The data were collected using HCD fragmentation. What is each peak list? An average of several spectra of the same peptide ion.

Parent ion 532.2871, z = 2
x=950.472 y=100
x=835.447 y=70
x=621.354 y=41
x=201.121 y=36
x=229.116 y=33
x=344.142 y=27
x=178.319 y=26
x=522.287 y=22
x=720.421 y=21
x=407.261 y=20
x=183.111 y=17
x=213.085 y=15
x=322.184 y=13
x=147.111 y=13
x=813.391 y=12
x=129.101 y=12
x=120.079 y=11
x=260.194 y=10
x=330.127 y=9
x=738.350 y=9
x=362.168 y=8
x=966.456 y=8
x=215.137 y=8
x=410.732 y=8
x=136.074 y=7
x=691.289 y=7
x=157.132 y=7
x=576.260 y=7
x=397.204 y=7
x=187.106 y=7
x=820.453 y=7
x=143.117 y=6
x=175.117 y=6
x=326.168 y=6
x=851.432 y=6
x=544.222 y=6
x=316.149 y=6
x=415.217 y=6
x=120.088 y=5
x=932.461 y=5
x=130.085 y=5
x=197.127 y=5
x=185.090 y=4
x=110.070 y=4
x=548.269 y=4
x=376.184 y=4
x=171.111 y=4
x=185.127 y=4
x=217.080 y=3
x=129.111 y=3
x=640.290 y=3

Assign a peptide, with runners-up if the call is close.
IDDVVDFLK
Estimated probability: 0.99
Lower-ranked matches: none in contention

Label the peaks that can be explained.
y8 = 950.472 | y7 = 835.447 | y5 = 621.354 | a2 = 201.121 | b2 = 229.116 | b3 = 344.142 | y4 = 522.287 | y6 = 720.421 | y3 = 407.261 | y1 = 147.111 | y1-H2O = 129.101 | F immonium = 120.079 | y2 = 260.194 | int(DDV) = 330.127 | int(VDF) = 362.168 | a3 = 316.149 | y8-H2O = 932.461 | y1-NH3 = 130.085 | int(DFL) = 376.184

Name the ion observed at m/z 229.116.
What appears at m/z 229.116 is b2, namely the first 2 residues (ID), charge 1+.

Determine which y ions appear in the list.
y1, y2, y3, y4, y5, y6, y7 and y8.